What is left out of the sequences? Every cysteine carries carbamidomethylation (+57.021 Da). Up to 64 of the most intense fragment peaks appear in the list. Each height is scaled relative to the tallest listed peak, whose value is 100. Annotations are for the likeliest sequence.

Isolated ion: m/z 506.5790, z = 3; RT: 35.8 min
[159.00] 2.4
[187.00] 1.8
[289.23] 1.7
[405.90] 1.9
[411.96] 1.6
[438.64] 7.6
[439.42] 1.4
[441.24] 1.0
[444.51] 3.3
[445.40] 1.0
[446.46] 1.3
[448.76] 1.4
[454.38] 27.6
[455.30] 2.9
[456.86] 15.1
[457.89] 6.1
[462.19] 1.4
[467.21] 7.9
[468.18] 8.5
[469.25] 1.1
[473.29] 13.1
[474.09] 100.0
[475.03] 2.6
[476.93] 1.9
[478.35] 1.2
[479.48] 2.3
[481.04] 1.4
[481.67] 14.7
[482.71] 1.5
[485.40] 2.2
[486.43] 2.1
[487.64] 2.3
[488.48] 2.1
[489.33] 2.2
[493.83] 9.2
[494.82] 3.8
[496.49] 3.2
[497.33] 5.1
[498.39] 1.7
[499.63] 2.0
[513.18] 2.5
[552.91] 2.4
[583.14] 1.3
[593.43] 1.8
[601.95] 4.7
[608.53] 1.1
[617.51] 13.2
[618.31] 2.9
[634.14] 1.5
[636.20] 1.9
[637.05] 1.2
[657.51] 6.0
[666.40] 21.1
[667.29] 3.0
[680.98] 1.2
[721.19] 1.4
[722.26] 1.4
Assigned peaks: y7++ 454.38, y9++ 601.95, y10++ 666.40, b8++ 481.67, y9-H3PO4++ 552.91, y10-H3PO4++ 617.51, b5-H3PO4 513.18, p-H3PO4+++ 474.09
Leading candidate: SVEQS(+79.97)PPRERPR
Estimated confidence: high, 99%
Bonds covered: 4 of 11; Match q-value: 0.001; Protein match: Dapper homolog 3 (Dact3, Q0PHV7); Precursor neutral mass: 1516.715 Da; Residues the ladder does not order: S1-V2, Q4-S5, P6-R8, E9-R12

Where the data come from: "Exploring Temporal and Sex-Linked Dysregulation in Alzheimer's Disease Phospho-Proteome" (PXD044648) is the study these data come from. The origin of the sample is Mus musculus. Global hippocampal phosphoproteome profiling of the 5XFAD familial Alzheimer's disease mouse model versus wild-type mice across three ages (three, six and nine months) with equal numbers of males and females. These runs belong to the nine-month time point. Recorded for this sample: material: hippocampus; time: 9 months of age; extract: TiO2-enriched phosphopeptides. The proteins underwent trypsin digestion. Instrument: LTQ Orbitrap Elite, CID. Low-resolution MS/MS; allow 0.5 m/z on fragment masses.